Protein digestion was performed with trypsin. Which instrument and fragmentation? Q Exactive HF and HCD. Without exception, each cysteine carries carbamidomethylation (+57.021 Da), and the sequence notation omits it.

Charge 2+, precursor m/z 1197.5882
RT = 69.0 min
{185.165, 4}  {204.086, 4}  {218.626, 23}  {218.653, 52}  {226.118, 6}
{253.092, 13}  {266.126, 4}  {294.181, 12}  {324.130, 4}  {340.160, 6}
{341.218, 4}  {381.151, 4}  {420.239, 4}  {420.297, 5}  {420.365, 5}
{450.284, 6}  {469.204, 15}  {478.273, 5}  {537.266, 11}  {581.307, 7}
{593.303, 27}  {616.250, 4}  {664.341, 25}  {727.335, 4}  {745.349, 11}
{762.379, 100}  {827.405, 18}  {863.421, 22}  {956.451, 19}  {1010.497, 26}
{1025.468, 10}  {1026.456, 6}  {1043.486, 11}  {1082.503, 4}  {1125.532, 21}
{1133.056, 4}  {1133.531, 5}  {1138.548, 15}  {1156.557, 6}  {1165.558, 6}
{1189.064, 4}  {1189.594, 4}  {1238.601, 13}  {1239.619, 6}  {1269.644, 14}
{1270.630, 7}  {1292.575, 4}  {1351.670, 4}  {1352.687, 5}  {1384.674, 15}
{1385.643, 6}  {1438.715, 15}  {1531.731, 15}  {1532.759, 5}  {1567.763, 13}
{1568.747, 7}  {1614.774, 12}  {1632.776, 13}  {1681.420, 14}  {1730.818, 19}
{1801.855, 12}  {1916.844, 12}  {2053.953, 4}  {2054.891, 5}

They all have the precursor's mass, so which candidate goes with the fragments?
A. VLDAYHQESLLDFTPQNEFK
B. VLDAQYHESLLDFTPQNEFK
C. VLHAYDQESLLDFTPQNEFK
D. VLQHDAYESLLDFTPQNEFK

Answer: D, VLQHDAYESLLDFTPQNEFK. Matches among the b and y ions: 18 for A, 18 for B, 18 for C and 25 for D.

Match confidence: very strong, 99%
Explained peaks:
y6	762.379
b5	593.303
y8	1010.497
b6	664.341
y7	863.421
y9	1125.532
y14	1730.818
b8	956.451
b7	827.405
b10-H2O	1138.548
b12	1384.674
internal PQNE	469.204
b13	1531.731
y12	1438.715
b11	1269.644
y13	1567.763
b14	1632.776
y10	1238.601
internal HD	253.092
b14-H2O	1614.774
y15	1801.855
y2	294.181
b9	1043.486
y4	537.266
y6-NH3	745.349
b9-H2O	1025.468
b10	1156.557
internal PQN	340.160
internal PQ	226.118
a4	450.284
b9-NH3	1026.456
b4	478.273
b3	341.218
internal QHD	381.151
internal QH	266.126
y18-H2O++	1082.503
y11	1351.670
a2	185.165
y17	2053.953
precursor-NH3++	1189.064
internal HDA	324.130